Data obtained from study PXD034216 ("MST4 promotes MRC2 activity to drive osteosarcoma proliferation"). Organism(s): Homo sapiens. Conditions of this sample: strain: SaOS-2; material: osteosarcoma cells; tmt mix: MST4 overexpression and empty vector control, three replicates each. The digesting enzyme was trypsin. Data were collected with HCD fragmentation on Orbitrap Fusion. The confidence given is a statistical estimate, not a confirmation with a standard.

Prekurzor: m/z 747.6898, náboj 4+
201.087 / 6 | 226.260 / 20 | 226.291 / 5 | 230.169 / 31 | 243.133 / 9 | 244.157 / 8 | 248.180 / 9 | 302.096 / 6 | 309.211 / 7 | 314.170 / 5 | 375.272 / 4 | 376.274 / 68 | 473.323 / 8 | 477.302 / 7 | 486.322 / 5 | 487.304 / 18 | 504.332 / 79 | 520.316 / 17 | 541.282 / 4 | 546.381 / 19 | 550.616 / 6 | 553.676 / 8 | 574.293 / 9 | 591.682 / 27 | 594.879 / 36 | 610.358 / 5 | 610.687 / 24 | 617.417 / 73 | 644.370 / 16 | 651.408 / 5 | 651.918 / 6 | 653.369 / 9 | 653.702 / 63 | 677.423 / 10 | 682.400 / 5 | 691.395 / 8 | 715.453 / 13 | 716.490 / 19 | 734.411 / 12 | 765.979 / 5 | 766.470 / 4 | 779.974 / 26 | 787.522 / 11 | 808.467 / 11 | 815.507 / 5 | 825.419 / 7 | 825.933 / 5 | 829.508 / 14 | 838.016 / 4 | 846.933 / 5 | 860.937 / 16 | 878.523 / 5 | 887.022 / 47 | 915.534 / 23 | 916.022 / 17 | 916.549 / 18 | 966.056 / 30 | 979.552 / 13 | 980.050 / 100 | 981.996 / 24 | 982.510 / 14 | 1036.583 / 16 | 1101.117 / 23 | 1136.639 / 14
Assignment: [TMT6plex]-K[TMT6plex]K[TMT6plex]EDLQEVDGEIEAVLQK[TMT6plex], 0.99
PTMs: a TMT 6/10/11-plex tag on the N-terminus, a TMT 6/10/11-plex tag on K1, a TMT 6/10/11-plex tag on K2 and a TMT 6/10/11-plex tag on K18 | Elemental formula: C121[13C]16H231N27[15N]4O41 | Theoretical neutral mass: 2986.7362 Da | Mass error: -2.0 ppm | Share of listed intensity explained: 73% | Bonds covered: 13 of 17 | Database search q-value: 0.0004 | Organism: Homo sapiens | Neutral mass: 2986.730 Da
Fragment ions: 980.050 (b11++), 504.332 (y2), 617.417 (y3), 376.274 (y1), 653.702 (b11+++), 887.022 (b9++), 594.879 (b4++), 230.169 (intact tag), 591.682 (b9+++), 779.974 (b7++), 610.687 (b10+++), 1101.117 (b13++), 915.534 (b10++), 716.490 (y4), 487.304 (y2-NH3), 916.549 (y6), 520.316 (b7+++), 1036.583 (b12++), 829.508 (b8++), 1136.639 (b14++), 715.453 (b6++), 734.411 (b13+++), 787.522 (y5), 243.133 (internal-EI), 691.395 (b12+++), 244.157 (y2-NH3++), 477.302 (b6+++), 309.211 (y3++), 302.096 (internal-DGE), 201.087 (internal-EA), 486.322 (y2-H2O), 314.170 (internal-IEA)